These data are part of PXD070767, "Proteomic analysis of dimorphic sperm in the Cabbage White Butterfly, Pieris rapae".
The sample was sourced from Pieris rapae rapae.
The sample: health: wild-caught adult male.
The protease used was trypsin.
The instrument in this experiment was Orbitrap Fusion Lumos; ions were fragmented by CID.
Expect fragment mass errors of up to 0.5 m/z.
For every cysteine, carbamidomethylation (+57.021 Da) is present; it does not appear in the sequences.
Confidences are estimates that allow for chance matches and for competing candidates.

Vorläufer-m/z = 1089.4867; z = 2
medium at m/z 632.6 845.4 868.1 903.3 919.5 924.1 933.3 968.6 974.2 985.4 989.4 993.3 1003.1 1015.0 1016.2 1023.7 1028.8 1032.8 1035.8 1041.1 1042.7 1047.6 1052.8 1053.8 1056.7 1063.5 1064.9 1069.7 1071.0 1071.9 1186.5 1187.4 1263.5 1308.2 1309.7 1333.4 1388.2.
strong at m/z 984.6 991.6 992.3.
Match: [+42.0106]-AQEDDEEDLVFNVEEVQK 90%
Modifications: acetylation on the N-terminus
Formula: C92H140N22O39
Calculated monoisotopic mass: 2176.9648 Da
Cleavages seen: 3 of 17
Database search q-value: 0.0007
Observed mass: 2176.959 Da
Residues whose order the peaks leave open: A1-D8, L9-V10, N12-K18
Marked peaks:
845.4	y7
974.2	b8
992.3	y8
993.3	y8 iso1
1186.5	b10
1187.4	b10 iso1
1333.4	b11